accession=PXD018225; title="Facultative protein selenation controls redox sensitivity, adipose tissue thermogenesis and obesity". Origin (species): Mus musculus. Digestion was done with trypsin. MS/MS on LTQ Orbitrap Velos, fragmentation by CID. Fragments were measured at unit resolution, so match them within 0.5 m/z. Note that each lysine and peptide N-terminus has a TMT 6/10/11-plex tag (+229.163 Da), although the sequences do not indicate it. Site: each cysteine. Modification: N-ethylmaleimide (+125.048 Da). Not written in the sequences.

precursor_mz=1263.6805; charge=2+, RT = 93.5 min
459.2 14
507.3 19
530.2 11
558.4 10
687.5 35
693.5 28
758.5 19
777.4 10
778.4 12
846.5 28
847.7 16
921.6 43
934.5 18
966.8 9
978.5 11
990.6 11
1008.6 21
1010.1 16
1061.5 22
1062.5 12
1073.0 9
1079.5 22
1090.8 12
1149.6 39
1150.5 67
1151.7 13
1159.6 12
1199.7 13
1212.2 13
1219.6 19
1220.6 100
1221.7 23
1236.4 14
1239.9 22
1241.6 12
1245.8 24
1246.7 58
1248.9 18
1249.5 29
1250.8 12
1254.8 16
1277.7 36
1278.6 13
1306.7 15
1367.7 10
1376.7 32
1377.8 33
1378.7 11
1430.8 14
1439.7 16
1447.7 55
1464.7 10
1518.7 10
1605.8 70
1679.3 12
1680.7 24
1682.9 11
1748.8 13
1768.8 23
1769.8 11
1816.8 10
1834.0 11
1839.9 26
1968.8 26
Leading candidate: QTVEAYSAAVQSQLQWMK [0.99]
PTMs: only the fixed ones
Chemical formula: C107[13C]8H182N26[15N]2O33S
Mass error: +4.4 ppm
From protein: Microtubule-actin cross-linking factor 1, isoforms 1/2/3/4 (Macf1, Q9QXZ0)
Position in protein: 755-772
Species: Mus musculus
Observed mass: 2525.346 Da
Identified fragments:
507.3,y2
693.5,y3
934.5,y5
1149.6,y7
1277.7,y8
1376.7,y9
1447.7,y10
1518.7,y11
1605.8,y12
1768.8,y13
1839.9,y14
1968.8,y15
459.2,b2
558.4,b3
687.5,b4
758.5,b5
921.6,b6
1008.6,b7
1079.5,b8
1150.5,b9
1249.5,b10
1377.8,b11
1464.7,b12
1834.0,b15
1430.8,y10-NH3
990.6,b7-H2O
1061.5,b8-H2O
1816.8,b15-NH3
530.2,a3
1254.8,precursor-H2O++
1151.7,b9 iso1
1278.6,y8 iso1
1378.7,b11 iso1
1769.8,y13 iso1